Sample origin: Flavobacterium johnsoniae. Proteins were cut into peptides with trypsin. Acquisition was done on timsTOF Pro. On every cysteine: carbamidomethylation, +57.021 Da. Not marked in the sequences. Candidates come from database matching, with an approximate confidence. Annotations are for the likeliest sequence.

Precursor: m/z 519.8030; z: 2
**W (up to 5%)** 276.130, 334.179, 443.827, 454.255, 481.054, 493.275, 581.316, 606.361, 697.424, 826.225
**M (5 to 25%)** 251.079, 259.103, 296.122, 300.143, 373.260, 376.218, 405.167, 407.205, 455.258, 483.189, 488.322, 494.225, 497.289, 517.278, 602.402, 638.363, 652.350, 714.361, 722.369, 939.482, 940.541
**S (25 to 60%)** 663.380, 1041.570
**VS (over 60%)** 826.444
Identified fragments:
mz,ion
376.218,b3
493.275,y4
606.361,y5
663.380,y6
826.444,y7
Possible sequences:
* VLYGIFQAK, 0.99
Mods: none
Molecular formula: C51H79N11O12
Mass error: +0.5 ppm
Bonds covered: 4 of 8
From protein: DNA primase (dnaG, A0A1M5FUU6)
Measured neutral mass: 1037.591 Da